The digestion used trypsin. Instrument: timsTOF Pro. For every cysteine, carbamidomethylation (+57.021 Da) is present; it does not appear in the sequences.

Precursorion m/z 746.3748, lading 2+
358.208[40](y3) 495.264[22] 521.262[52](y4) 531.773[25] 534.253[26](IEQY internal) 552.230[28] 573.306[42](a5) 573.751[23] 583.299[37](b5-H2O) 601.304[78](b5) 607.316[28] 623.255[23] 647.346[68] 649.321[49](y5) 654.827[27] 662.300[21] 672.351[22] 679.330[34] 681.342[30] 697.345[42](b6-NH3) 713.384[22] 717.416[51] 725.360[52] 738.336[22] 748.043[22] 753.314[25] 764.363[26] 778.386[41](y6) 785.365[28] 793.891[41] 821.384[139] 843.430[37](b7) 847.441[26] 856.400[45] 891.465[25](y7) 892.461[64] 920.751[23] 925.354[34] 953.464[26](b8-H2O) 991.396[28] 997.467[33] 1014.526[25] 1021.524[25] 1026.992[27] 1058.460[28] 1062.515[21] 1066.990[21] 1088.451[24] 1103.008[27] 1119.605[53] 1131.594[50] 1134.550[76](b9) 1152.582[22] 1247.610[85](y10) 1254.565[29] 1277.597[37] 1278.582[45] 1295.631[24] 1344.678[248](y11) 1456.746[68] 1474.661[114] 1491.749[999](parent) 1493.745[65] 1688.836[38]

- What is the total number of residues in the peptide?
  Residue count: 12.

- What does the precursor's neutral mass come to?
  (m/z − 1.00728) × 2 = 1490.735 Da.

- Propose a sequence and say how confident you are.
  FPENIIEQYPNK
Confidence: 0.99

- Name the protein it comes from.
  Phosphoribosylglycinamide formyltransferase (purN, A0A1M5HCP1), residues 87 to 98.